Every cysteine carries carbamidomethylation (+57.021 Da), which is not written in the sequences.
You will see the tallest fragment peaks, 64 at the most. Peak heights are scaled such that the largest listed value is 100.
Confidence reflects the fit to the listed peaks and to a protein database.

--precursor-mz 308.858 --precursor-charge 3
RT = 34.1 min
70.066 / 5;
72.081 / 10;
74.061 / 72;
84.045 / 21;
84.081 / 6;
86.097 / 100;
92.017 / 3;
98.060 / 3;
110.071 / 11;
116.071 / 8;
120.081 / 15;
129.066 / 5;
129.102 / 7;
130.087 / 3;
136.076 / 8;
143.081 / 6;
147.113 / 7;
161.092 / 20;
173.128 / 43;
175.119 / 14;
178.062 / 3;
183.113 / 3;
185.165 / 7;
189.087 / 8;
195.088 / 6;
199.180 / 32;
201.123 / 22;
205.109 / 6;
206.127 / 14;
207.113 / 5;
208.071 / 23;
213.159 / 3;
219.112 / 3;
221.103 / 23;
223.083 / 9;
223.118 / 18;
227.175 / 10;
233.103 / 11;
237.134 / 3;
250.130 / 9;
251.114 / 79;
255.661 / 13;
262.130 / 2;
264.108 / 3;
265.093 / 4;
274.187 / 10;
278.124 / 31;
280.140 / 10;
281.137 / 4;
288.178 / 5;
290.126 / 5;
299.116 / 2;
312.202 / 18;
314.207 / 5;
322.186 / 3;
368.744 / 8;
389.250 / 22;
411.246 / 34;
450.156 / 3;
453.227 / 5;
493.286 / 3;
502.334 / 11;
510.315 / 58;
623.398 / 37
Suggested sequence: TSLIVHVR (99%)
Modified residues: none; Elemental formula: C41H73N13O11; Monoisotopic mass: 923.5553 Da; Matched intensity: 58%; Backbone bonds with an ion: 6 of 7; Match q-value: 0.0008; Residues whose order the peaks leave open: T1-S2
What each peak is: 175.119 [y1 +R]; 274.187 [y2 +V]; 411.246 [y3 +H]; 206.127 [y3^2]; 510.315 [y4 +V]; 255.661 [y4^2]; 623.398 [y5 +I]; 312.202 [y5^2]; 368.744 [y6^2 +L]; 189.087 [b2 +TS]; 493.286 [y4-17]; 74.061 [a1]; 161.092 [a2]; 173.128 [internal SL-28]; 183.113 [internal SL-18]; 185.165 [internal IV-28]; 199.180 [internal LI-28]; 201.123 [internal SL]; 213.159 [internal IV]; 227.175 [internal LI]; 237.134 [internal VH]; 314.207 [internal SLI]; 72.081 [imm V]; 86.097 [imm L/I]; 110.071 [imm H]

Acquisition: Origin (species): Homo sapiens. The protease here was trypsin. Instrument: Q Exactive, HCD.